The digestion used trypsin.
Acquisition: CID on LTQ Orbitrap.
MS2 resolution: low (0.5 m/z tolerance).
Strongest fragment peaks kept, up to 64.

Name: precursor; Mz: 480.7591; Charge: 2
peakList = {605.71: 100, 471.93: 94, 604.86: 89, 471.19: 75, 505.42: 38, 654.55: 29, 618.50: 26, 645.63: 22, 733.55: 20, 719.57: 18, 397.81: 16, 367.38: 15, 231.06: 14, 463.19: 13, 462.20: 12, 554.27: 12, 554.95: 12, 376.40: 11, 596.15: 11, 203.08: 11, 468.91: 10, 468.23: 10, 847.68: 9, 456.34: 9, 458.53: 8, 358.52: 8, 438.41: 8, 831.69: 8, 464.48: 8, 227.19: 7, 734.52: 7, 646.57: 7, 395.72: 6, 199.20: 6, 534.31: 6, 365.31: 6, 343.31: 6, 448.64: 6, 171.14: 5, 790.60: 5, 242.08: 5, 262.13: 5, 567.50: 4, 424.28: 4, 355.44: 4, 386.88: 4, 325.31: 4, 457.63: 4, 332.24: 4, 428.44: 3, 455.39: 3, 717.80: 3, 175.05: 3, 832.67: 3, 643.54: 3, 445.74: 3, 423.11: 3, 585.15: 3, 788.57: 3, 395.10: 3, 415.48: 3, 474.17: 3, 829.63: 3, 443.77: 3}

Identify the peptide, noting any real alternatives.
LGATIENSR
Est. probability: 99%

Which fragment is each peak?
{"p-H2O++": 471.93, "y4+": 505.42, "y5+": 618.50, "y6+": 719.57, "y3+": 376.40, "y8+": 847.68, "b5+": 456.34, "b5-H2O+": 438.41, "b4+": 343.31, "y7+": 790.60, "b6-H2O+": 567.50, "b4-H2O+": 325.31, "a5+": 428.44, "y8-H2O+": 829.63}

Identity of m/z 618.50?
m/z 618.50, ion y5+, the last 5 residues (IENSR), charge 1+.

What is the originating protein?
Keratin, type I cytoskeletal 19 (KRT19, P08727), residues 142 to 150.

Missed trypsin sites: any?
No.

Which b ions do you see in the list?
b4 and b5.